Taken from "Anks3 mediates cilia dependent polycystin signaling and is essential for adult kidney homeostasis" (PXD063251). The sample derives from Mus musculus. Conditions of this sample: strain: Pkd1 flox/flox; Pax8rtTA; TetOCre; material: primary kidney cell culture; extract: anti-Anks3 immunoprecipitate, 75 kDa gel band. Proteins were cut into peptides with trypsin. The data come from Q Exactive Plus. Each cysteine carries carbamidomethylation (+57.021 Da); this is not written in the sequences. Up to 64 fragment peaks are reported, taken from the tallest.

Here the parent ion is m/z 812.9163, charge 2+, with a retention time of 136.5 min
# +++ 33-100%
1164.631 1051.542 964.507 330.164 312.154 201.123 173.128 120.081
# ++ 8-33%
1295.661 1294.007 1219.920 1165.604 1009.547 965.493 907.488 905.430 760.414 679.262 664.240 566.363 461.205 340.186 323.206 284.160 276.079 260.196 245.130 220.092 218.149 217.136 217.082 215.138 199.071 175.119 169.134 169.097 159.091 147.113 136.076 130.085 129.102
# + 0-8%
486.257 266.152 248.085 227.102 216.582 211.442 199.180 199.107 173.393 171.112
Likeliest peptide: DTLMLSGFGSNEILK, almost certain
PTMs: none; Formula: C71H117N17O24S; Precursor mass error: +0.1 ppm; Taxon: Mus musculus; Measured neutral mass: 1623.818 Da; Stretches of unproven order: D1-T2, G9-I13
Annotated peaks: 147.113 (y1+); 260.196 (y2+); 760.414 (y7+); 907.488 (y8+); 964.507 (y9+); 1051.542 (y10+); 1164.631 (y11+); 1295.661 (y12+); 217.082 (b2+); 330.164 (b3+); 461.205 (b4+); 129.102 (y1-H2O+); 130.085 (y1-NH3+); 199.071 (b2-H2O+); 312.154 (b3-H2O+); 173.128 (internal LS-CO); 201.123 (internal LS); 215.138 (internal TL); 217.136 (internal LM-CO); 245.130 (internal LM); 120.081 (imm(F))